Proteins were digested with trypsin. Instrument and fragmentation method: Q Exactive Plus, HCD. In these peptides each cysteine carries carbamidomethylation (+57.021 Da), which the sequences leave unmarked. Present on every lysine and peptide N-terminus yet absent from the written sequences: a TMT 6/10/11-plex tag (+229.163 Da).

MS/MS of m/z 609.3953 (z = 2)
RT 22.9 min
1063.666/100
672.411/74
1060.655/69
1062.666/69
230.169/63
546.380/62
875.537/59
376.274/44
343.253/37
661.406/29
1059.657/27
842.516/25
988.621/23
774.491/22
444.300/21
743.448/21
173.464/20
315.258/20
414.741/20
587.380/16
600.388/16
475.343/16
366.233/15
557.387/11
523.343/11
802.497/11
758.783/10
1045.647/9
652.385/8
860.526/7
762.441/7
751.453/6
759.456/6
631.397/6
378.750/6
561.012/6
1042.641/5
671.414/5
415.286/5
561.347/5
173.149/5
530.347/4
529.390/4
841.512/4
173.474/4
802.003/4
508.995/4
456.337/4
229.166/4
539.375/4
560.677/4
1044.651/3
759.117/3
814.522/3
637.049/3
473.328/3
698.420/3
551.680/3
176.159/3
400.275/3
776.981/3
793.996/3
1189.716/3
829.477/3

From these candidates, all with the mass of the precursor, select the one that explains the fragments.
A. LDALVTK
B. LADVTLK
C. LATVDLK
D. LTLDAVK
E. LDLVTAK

LTLDAVK, listed as D. Matching the b and y ions to the spectrum gives 4 for A, 4 for B, 4 for C, 12 for D and 4 for E.

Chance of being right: 0.99
Ions assigned: b4 (672.411) | intact tag (230.169) | y3 (546.380) | y6 (875.537) | y1 (376.274) | b1 (343.253) | y4 (661.406) | b6 (842.516) | y5 (774.491) | b2 (444.300) | b5 (743.448) | a1 (315.258) | prec-H2O^2 (600.388) | y2 (475.343) | b3 (557.387) | a3 (529.390) | b3-H2O (539.375) | a6 (814.522)
Probably co-isolated: LLMTGPK/2 at m/z 609.39, with b2 (456.337) | y2 (473.328) | y3 (530.347) | b3 (587.380) | y4 (631.397) | y5 (762.441)